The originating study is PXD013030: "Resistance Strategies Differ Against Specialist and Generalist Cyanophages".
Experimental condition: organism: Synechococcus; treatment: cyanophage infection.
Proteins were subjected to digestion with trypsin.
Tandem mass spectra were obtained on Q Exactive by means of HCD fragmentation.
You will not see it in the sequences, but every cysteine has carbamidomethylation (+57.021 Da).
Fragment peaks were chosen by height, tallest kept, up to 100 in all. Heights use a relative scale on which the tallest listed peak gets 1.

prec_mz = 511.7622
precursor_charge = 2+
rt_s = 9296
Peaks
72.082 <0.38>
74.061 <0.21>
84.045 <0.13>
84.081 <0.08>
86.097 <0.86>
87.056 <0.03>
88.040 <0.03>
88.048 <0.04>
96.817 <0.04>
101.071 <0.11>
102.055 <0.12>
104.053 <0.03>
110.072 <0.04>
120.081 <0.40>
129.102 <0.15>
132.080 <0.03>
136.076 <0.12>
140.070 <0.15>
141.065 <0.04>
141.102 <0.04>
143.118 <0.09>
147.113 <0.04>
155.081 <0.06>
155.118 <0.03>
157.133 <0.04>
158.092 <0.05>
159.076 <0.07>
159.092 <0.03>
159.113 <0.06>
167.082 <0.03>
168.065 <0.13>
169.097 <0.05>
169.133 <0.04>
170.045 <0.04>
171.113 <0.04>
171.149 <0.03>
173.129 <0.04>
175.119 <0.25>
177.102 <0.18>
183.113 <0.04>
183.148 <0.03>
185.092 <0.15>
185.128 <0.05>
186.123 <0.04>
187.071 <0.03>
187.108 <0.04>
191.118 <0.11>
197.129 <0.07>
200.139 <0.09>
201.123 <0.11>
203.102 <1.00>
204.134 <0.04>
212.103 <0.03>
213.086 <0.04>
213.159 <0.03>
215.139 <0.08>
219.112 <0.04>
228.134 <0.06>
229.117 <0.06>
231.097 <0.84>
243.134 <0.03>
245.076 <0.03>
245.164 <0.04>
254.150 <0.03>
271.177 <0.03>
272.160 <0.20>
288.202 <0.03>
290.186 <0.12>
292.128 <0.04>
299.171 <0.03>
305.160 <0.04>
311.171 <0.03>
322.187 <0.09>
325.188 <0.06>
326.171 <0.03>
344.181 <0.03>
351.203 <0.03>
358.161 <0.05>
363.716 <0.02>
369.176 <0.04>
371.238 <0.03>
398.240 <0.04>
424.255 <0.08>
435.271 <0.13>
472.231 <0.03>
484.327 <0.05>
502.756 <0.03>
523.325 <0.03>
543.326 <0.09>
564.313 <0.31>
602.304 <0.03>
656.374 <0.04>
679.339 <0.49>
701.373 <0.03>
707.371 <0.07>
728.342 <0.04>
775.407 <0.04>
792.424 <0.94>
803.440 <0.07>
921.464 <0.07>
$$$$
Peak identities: 175.119 -> y1+, 322.187 -> y2+, 435.271 -> y3+, 564.313 -> y4+, 679.339 -> y5+, 792.424 -> y6+, 921.464 -> y7+, 231.097 -> b2+, 344.181 -> b3+, 158.092 -> y1-NH3+, 305.160 -> y2-NH3+, 213.086 -> b2-H2O+, 326.171 -> b3-H2O+, 74.061 -> a1+, 203.102 -> a2+, 502.756 -> precursor-H2O++, 201.123 -> int LD-CO, 215.139 -> int EL-CO, 229.117 -> int LD, 243.134 -> int EL, 245.076 -> int DE, 358.161 -> int ELD, 84.045 -> immonium E-H2O, 86.097 -> immonium L/I, 88.040 -> immonium D, 102.055 -> immonium E, 120.081 -> immonium F
Top hit: TELDELFR [confident, 99%]
Modified residues: none; Elemental formula: C45H71N11O16; Intensity explained: 59%; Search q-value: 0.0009; Precursor neutral mass: 1021.510 Da; Cleavage: one end was not made by the enzyme